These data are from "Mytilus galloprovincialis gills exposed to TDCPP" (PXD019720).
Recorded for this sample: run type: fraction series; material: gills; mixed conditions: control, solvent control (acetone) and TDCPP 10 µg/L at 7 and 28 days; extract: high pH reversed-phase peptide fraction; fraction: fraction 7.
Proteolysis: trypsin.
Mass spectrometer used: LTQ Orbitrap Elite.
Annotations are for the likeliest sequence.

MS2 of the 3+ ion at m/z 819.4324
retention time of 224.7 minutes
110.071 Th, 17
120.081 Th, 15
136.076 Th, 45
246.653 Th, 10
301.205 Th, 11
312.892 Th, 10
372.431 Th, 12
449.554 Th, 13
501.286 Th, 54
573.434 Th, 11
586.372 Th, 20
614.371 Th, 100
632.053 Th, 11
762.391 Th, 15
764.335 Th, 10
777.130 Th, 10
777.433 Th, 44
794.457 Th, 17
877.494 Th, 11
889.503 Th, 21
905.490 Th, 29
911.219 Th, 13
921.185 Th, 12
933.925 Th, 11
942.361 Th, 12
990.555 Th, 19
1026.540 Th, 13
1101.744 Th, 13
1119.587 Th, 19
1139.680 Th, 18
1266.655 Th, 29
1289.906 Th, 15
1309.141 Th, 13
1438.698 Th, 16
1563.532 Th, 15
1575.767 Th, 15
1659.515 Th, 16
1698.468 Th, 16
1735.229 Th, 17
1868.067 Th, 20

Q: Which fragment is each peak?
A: 110.07 imm(H) | 120.08 imm(F) | 136.08 imm(Y) | 301.21 b1 | 501.29 b3 | 586.37 a4 | 614.37 b4 | 777.43 b5 | 877.49 a6 | 889.50 y7 | 905.49 b6 | 990.56 y8 | 1119.59 y9 | 1266.66 y10 | 1438.70 y12

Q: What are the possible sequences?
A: [TMT6plex]-AEALYQLGDFETALVFFHR (confidence 99%)